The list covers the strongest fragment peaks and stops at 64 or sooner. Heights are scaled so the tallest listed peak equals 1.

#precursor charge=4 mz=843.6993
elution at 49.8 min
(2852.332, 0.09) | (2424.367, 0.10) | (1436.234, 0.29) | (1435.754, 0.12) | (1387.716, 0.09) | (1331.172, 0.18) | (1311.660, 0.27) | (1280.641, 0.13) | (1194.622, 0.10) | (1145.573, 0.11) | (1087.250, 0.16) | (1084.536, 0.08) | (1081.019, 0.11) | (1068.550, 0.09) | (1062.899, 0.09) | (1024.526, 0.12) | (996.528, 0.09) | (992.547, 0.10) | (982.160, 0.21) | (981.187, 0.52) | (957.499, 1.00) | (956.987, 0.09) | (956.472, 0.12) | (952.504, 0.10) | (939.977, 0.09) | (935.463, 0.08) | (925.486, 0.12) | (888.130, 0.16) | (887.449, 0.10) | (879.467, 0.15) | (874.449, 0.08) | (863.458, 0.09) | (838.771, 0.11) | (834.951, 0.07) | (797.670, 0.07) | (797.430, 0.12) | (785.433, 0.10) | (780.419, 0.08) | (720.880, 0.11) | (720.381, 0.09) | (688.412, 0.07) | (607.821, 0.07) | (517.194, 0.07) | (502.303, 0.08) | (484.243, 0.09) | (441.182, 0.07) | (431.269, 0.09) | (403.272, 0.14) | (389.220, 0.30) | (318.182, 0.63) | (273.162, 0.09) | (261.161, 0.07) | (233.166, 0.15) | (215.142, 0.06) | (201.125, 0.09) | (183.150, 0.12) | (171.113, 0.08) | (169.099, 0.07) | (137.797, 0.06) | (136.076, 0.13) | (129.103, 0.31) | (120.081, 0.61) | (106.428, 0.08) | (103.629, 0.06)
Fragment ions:
* 957.499 = y27+++
* 318.182 = b3+
* 120.081 = immonium F
* 981.187 = y28+++
* 129.103 = y1-H2O+
* 389.220 = internal-GFIA
* 1311.660 = y12+
* 233.166 = internal-FI-CO
* 879.467 = y8+
* 403.272 = a4+
* 136.076 = immonium Y
* 1435.754 = y27++
* 956.472 = y18++
* 720.880 = y13++ isotope
* 887.449 = y25+++
* 992.547 = y9+
* 863.458 = y16++
* 484.243 = internal-PLTGD
* 720.381 = y13++
* 431.269 = b4+
* 171.113 = b2+
* 502.303 = b5+
* 261.161 = internal-FI
* 169.099 = internal-AP
* 215.142 = internal-LT
Match: IGFIAPLTGDVKTFGESAQKGFDLALEQAGYK (90%)
Monoisotopic mass: 3370.7449 Da | Intensity explained: 57% | Cleavages seen: 11 of 31 | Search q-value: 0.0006 | Order not shown by the fragments: I1-G2, P6-L7, T8-F14, G15-E16, S17-Q19, G21-D23, A25-K32

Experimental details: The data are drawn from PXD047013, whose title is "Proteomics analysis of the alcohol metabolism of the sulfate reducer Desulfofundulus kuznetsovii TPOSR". The sample was sourced from Desulfofundulus sp. TPOSR. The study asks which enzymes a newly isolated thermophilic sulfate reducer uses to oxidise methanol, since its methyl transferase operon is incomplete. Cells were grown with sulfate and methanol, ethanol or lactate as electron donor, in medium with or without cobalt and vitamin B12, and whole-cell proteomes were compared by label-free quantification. Recorded for this sample: strain: TPOSR (DSM 110707); genome: GCF_011393055.1; material: cells; treatment: lactate (20 mM) as electron donor; time: mid-exponential phase. Enzymatic digestion was performed using trypsin. The instrument in this experiment was Orbitrap Exploris 480; ions were fragmented by HCD.